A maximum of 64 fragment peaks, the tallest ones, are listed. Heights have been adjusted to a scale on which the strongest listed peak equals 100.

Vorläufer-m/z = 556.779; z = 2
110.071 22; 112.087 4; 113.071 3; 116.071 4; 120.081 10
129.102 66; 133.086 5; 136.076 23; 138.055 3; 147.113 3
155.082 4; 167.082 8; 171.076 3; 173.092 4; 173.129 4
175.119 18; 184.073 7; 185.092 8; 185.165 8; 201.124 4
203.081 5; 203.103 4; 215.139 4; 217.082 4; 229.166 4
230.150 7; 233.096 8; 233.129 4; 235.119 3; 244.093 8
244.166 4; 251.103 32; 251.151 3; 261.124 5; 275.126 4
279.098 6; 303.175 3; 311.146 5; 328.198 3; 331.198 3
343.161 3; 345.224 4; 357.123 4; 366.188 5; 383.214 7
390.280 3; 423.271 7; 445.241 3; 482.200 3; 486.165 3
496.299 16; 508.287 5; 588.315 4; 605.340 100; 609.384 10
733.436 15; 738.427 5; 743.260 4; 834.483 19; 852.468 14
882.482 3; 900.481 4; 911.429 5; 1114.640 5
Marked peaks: 175.119 -> y1 +R; 383.214 -> y3 +HA; 496.299 -> y4 +I; 609.384 -> y5 +I; 738.427 -> y6 +E; 852.468 -> y7 +N; 366.188 -> y3-NH3; 357.123 -> b3-H2O; 486.165 -> b4-H2O; 233.096 -> a2; 110.071 -> H immonium; 112.087 -> R-NH3 immonium
Proposed sequence: EMNEIIHAR, probability 0.99
Modified residues: none
Calculated monoisotopic mass: 1111.5444 Da
Cleavages seen: 6 of 8
Source protein: Origin recognition complex subunit 3 (ORC3, Q9UBD5)
Taxon: Homo sapiens
Stretches of unproven order: E1-M2, H7-A8

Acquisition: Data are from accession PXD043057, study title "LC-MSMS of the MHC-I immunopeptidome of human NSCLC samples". Organism: Homo sapiens. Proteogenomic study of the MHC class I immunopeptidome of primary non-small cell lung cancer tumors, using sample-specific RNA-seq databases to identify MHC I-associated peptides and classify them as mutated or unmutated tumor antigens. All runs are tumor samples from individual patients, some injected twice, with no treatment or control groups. Sample conditions: material: lung tumor tissue; clinical group: non-small cell lung carcinoma; extract: MHC class I immunoprecipitation (W6/32), eluted peptides. No digest: the peptides were measured without adding a protease. Measured on orbitrap.